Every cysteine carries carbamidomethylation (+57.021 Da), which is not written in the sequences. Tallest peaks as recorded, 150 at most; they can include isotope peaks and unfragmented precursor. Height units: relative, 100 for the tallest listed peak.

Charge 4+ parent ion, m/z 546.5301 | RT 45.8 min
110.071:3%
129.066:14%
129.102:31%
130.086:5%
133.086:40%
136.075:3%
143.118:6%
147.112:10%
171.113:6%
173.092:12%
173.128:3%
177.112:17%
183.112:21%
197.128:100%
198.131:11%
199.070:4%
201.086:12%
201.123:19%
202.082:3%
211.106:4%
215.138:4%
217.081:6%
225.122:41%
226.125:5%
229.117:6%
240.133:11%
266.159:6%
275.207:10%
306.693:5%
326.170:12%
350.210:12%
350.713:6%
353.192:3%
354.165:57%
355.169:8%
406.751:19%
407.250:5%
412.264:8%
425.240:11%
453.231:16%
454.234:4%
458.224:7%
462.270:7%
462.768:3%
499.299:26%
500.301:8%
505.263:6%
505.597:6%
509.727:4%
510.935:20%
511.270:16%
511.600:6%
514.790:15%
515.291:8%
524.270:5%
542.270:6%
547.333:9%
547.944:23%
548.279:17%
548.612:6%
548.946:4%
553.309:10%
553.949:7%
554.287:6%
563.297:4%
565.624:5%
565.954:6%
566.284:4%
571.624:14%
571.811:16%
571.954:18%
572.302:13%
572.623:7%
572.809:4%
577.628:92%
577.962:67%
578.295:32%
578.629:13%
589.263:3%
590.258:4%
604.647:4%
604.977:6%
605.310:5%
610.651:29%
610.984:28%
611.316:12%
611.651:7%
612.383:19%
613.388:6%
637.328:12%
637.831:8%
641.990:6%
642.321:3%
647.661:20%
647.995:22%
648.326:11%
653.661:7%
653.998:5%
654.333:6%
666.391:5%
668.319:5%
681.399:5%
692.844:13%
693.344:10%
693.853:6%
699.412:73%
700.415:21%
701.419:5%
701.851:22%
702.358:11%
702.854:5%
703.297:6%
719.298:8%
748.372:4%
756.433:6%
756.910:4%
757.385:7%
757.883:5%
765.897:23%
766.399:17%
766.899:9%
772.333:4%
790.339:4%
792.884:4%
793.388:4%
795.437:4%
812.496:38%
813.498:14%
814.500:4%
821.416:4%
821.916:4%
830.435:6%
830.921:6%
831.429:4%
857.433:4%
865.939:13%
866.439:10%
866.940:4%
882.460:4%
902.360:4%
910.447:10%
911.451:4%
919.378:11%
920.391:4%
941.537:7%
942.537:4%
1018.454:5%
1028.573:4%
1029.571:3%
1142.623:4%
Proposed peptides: {"[Gln->pyro-Glu]-QIEVAEKEMNSELSLSHKK": "high"}
PTMs: cyclisation to pyroglutamate on the N-terminus
Precursor mass error: -1.2 ppm
Matched intensity: 76%
Backbone bonds with an ion: 17 of 18
Fragment ions:
- 110.071: immonium H
- 129.102: y1-H2O
- 130.086: y1-NH3
- 143.118: internal VA-CO
- 147.112: y1
- 171.113: internal VA
- 173.092: internal AE-CO
- 173.128: internal LS-CO
- 183.112: internal LS-H2O
- 197.128: a2
- 198.131: a2 isotope
- 199.070: internal SE-H2O
- 201.086: internal AE
- 201.123: internal LS
- 202.082: internal NS
- 211.106: internal EV-H2O
- 217.081: internal SE
- 225.122: b2
- 226.125: b2 isotope
- 229.117: internal EV
- 266.159: internal HK
- 275.207: y2
- 306.693: y5 2+
- 326.170: a3
- 350.210: y6 2+
- 350.713: y6 2+ isotope
- 353.192: internal SHK
- 354.165: b3
- 355.169: b3 isotope
- 406.751: y7 2+
- 407.250: y7 2+ isotope
- 412.264: y3
- 425.240: a4
- 453.231: b4
- 454.234: b4 isotope
- 458.224: internal AEKE
- 462.270: y8-H2O 2+
- 462.768: y8-H2O 2+ isotope
- 499.299: y4
- 500.301: y4 isotope
- 510.935: y13 3+
- 511.270: y13 3+ isotope
- 511.600: y13 3+ 2nd isotope
- 514.790: y9 2+
- 515.291: y9 2+ isotope
- 524.270: b5
- 542.270: precursor-NH3 4+
- 553.949: y14 3+
- 554.287: y14 3+ isotope
- 563.297: y10-NH3 2+
- 571.811: y10 2+
- 577.628: y15 3+
- 577.962: y15 3+ isotope
- 578.295: y15 3+ 2nd isotope
- 578.629: y15 3+ 3rd isotope
- 610.651: y16 3+
- 610.984: y16 3+ isotope
- 611.316: y16 3+ 2nd isotope
- 611.651: y16 3+ 3rd isotope
- 612.383: y5
- 613.388: y5 isotope
- 637.328: y11 2+
- 637.831: y11 2+ isotope
- 653.661: y17 3+
- 653.998: y17 3+ isotope
- 654.333: y17 3+ 2nd isotope
- 681.399: y6-H2O
- 692.844: y12-H2O 2+
- 693.344: y12-H2O 2+ isotope
- 699.412: y6
- 700.415: y6 isotope
- 701.419: y6 2nd isotope
- 701.851: y12 2+
- 702.358: y12 2+ isotope
- 702.854: y12 2+ 2nd isotope
- 757.385: y13-NH3 2+
- 757.883: y13-NH3 2+ isotope
- 765.897: y13 2+
- 766.399: y13 2+ isotope
- 766.899: y13 2+ 2nd isotope
- 812.496: y7
- 813.498: y7 isotope
- 814.500: y7 2nd isotope
- 821.416: y14-H2O 2+
- 821.916: y14-H2O 2+ isotope
- 857.433: y15-NH3 2+
- 865.939: y15 2+
- 866.439: y15 2+ isotope
- 866.940: y15 2+ 2nd isotope
- 882.460: a8
- 910.447: b8
- 911.451: b8 isotope
- 941.537: y8
- 942.537: y8 isotope
- 1028.573: y9
- 1029.571: y9 isotope
- 1142.623: y10

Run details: Taxonomy: Homo sapiens. The protease here was trypsin. Fragmentation used: HCD.